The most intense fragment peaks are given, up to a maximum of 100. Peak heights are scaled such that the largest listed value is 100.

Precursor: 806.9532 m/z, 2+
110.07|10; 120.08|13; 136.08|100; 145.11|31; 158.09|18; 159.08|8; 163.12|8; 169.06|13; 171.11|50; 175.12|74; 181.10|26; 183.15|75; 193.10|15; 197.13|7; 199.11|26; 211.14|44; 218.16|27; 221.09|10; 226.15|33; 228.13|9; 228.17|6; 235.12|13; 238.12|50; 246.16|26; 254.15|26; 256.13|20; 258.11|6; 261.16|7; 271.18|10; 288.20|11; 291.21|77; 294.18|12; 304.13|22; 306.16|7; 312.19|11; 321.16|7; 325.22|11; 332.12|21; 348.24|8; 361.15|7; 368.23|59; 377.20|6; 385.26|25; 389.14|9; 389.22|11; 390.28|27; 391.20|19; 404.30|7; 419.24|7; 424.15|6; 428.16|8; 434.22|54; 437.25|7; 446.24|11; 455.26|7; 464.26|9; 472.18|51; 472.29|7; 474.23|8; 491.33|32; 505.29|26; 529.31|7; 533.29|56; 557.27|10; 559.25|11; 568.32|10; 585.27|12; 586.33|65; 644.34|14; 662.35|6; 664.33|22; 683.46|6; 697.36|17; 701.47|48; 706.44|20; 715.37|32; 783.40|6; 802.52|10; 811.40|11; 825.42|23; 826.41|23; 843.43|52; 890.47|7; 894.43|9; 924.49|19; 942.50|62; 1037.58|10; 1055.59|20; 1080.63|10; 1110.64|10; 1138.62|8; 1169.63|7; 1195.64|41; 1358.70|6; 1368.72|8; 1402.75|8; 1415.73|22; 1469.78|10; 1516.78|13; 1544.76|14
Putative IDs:
* (itraq4)-TMGVMFTPLTVK(itraq4) | almost certain
PTMs: an iTRAQ 4-plex tag on the N-terminus and an iTRAQ 4-plex tag on K12
Elemental formula: C68[13C]6H125N15[15N]2O18S2
Monoisotopic mass: 1611.8972 Da
Precursor mass error: -3.3 ppm
Intensity explained: 25%
Source protein: Eukaryotic translation initiation factor 3 subunit F (Eif3f, Q9DCH4)
Position in protein: 231-242
Measured neutral mass: 1611.892 Da
Stretches of unproven order: P8-L9
What each peak is: F immonium (120.08), cleaved tag (145.11), a1 (218.16), b1 (246.16), y1 (291.21), internal TPL-H2O (294.18), internal TPL (312.19), b2 (377.20), y2 (390.28), b3 (434.22), y3 (491.33), a4 (505.29), b4 (533.29), b5 (664.33), y5-H2O (683.46), y5 (701.47), a6 (783.40), y6 (802.52), b6 (811.40), b7-H2O (894.43), y8 (1080.63)

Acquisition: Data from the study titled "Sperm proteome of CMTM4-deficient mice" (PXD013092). Organism: Mus musculus. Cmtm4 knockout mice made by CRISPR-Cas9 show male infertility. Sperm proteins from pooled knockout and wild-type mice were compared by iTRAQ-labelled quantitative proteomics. Experimental condition: material: sperm; itraq mix: Cmtm4 knockout and wild type. The protease here was trypsin. The mass spectrometer was Q Exactive.